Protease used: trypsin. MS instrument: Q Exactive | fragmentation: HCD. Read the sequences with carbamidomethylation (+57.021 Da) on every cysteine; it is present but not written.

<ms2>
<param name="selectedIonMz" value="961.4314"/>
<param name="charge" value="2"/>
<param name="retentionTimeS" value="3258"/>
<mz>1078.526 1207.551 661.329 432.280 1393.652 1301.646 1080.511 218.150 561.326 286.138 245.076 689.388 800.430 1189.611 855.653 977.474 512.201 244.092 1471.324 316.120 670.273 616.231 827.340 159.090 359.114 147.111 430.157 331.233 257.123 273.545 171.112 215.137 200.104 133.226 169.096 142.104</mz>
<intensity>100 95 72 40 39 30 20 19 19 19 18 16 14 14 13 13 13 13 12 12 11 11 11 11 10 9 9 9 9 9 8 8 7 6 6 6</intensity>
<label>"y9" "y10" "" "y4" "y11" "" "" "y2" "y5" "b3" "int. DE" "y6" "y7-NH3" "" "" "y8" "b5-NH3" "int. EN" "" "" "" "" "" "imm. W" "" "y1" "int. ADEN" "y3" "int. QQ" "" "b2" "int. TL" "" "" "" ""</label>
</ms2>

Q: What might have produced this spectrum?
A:
#1 VADENWETCQQETLAK - firm

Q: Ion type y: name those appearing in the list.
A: y1, y2, y3, y4, y5, y6, y8, y9, y10 and y11.

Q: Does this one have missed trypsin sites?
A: None present.

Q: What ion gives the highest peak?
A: m/z 1078.526 corresponds to y9, i.e. the last 9 residues (TCQQETLAK), charge 1+.